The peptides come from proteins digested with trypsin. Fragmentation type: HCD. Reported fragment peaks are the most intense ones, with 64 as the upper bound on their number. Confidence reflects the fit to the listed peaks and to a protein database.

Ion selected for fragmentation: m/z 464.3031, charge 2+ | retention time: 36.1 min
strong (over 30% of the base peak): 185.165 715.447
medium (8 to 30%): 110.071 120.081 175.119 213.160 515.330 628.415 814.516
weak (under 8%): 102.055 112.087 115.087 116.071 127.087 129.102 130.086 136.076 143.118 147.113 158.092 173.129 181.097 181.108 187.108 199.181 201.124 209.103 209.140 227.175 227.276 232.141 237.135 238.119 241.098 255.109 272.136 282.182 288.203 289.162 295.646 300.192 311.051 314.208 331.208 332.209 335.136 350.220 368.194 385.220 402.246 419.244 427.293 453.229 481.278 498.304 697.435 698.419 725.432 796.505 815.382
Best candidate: IVSILLNR, probability 50% or IVSILINR, probability 50%
The I/L forms fit the peaks equally well.
Neutral mass: 926.592 Da
Fragment matches (top candidate):
mz,ion
112.087,imm(R-17)
158.092,y(1)-17
173.129,SI-28 internal
175.119,y(1)
185.165,a(2)
187.108,VS internal
199.181,IL-28 internal
201.124,SI internal
213.160,b(2)
227.175,IL internal
272.136,y(2)-17
282.182,b(3)-18
289.162,y(2)
300.192,b(3)
314.208,SIL internal
385.220,y(3)-17
402.246,y(3)
427.293,SILL internal
498.304,y(4)-17
515.330,y(4)
628.415,y(5)
697.435,y(6)-18
698.419,y(6)-17
715.447,y(6)
796.505,y(7)-18
814.516,y(7)